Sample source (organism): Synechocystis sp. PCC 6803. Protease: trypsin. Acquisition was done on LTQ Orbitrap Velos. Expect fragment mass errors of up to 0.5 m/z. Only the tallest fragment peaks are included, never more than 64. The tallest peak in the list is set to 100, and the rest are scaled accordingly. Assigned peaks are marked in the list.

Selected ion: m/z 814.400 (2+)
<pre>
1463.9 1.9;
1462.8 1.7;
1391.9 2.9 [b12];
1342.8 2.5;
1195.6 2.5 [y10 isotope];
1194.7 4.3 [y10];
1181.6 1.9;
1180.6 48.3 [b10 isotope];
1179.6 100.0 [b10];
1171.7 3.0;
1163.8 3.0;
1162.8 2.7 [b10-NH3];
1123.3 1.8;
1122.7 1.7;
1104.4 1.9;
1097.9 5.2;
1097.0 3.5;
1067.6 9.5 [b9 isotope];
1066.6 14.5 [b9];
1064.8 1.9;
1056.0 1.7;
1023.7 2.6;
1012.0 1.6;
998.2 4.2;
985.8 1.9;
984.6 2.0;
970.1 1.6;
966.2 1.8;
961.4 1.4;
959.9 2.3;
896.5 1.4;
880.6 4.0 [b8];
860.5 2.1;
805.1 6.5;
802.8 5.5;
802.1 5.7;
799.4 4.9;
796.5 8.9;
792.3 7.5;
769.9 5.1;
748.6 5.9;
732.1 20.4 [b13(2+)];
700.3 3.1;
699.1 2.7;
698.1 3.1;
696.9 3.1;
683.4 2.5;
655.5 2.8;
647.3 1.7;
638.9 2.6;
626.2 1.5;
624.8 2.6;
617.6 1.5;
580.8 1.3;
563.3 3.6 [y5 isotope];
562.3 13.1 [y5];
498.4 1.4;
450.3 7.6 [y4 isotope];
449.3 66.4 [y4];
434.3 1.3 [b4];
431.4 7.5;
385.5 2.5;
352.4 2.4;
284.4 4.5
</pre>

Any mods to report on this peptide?
Yes (oxidation on M14).

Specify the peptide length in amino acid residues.
14 residues.

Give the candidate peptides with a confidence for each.
1. SAQFPLHVWLPDAM[Oxidation]	99%

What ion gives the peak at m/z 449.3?
m/z 449.3 is y4: the last 4 residues (PDAM), charge 1+.

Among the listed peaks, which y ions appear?
y4, y5 and y10.

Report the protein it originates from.
NAD(P)H-quinone oxidoreductase chain 5 (ndhF, Q55429), residues 241 to 254.

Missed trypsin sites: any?
Missed sites: 0.